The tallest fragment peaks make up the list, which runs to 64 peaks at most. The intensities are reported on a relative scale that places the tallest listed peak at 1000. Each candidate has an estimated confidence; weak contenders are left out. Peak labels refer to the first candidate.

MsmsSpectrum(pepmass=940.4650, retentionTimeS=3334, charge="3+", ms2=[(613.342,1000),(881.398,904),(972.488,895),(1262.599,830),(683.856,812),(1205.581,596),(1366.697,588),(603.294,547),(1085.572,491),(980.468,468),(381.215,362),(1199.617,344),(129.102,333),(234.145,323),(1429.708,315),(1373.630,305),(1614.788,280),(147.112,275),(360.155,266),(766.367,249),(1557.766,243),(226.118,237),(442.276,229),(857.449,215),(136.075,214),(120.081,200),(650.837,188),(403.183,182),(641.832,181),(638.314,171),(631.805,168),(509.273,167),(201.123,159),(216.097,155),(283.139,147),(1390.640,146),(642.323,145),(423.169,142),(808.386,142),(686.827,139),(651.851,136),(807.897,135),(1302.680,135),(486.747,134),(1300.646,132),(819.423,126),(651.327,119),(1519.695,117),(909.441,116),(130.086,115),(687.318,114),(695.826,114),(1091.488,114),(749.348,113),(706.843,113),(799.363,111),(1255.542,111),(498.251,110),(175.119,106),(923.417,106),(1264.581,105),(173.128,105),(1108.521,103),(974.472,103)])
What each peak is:
120.081: immonium F
129.102: y1-H2O
130.086: y1-NH3
147.112: y1
216.097: int(NT)
226.118: int(PQ)
234.145: y2
283.139: int(QGP)
360.155: int(PFD)
381.215: y3
442.276: b4
486.747: b9++
509.273: y4
603.294: y10++
613.342: b6
631.805: y11++
638.314: y5
641.832: b12-H2O++
642.323: b12-NH3++
650.837: b12++
686.827: y12-H2O++
687.318: y12-NH3++
695.826: y12++
706.843: b13-NH3++
749.348: y6-NH3
766.367: y6
807.897: b15++
881.398: y7
972.488: b9
980.468: y8
1085.572: b10
1091.488: y9-NH3
1108.521: y9
1199.617: b11
1205.581: y10
1262.599: y11
1373.630: y12-NH3
1429.708: b13
1519.695: y13
1557.766: b14
1614.788: b15
Call: SRVVGNPFDLNTEQGPQVDQEQFSK
Conf.: 90%
Not ruled out: none in contention
PTMs: none; Precursor mass error: +7.4 ppm; Matched intensity: 74%; Bonds covered: 18 of 24; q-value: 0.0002

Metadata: The protein sample was treated with trypsin for digestion. Fragmentation by HCD.